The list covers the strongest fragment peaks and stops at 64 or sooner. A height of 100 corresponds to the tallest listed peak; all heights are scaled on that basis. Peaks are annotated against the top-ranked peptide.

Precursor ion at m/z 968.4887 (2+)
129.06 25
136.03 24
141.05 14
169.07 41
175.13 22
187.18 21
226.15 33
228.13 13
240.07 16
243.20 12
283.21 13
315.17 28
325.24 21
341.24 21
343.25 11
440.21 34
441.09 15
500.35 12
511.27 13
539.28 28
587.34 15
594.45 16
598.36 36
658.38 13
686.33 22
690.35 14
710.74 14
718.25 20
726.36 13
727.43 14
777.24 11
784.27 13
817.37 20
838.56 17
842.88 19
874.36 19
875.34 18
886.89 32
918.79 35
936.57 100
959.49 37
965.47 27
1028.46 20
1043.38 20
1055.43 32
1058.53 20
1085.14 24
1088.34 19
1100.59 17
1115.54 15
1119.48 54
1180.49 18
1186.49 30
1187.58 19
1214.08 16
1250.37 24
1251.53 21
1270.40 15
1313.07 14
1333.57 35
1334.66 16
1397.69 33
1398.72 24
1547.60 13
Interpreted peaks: y1 +R at 175.13; y10 at 1119.48; y12 +FM at 1397.69; y16++ at 918.79; b3 +VPK at 325.24; b4 +D at 440.21; b5 +V at 539.28; b6 +F at 686.33; b7 +M at 817.37; b8 +G at 874.36; a2 at 169.07; a5 at 511.27; a6 at 658.38; parent-H2O++ at 959.49; y12 isotope at 1398.72
Top candidate: VPKDVFMGVDELQVGM[+15.9949]R - 99%
Formula: C84H138N22O26S2
Monoisotopic mass: 1934.9594 Da
Bonds covered: 8 of 16
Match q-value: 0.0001
Neutral mass: 1934.963 Da
Residues whose order the peaks leave open: P2-K3, V9-M16

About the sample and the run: Protein digestion was performed with trypsin. MS/MS on Orbitrap Fusion, fragmentation by HCD. Fragment tolerance: 0.5 m/z.